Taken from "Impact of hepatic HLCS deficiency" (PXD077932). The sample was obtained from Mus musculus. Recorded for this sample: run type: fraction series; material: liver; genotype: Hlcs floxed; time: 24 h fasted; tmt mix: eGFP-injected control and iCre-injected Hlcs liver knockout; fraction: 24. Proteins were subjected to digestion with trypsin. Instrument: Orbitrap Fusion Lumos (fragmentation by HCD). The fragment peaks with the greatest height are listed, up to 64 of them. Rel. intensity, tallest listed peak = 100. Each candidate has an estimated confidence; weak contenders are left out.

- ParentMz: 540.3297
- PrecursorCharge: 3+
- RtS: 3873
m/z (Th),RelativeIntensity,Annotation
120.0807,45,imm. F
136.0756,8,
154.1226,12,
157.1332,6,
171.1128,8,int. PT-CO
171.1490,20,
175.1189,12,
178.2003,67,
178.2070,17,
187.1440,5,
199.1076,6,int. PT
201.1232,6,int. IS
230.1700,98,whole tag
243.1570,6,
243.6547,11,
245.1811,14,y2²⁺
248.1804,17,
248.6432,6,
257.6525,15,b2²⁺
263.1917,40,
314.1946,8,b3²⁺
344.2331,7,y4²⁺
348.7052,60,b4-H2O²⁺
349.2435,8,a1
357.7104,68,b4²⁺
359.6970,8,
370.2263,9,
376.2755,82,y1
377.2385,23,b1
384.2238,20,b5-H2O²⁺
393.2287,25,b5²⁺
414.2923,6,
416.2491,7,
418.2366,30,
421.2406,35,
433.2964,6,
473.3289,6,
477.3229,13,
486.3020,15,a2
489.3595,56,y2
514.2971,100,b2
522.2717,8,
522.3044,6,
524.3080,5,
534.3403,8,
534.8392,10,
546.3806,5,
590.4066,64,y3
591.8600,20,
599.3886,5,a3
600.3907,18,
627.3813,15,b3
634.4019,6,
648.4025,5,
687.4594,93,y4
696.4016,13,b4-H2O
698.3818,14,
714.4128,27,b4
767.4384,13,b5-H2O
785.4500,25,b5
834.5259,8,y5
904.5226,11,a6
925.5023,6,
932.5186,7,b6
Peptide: [+229.1629]-FHISAFPTLK[+229.1629] (prob. 0.99)
Mods: a TMT 6/10/11-plex tag on the N-terminus and a TMT 6/10/11-plex tag on K10; Calculated mass: 1617.9648 Da; Mass error: +1.5 ppm; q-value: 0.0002; Source protein: Protein disulfide-isomerase A5 (Pdia5, Q921X9); Measured neutral mass: 1617.967 Da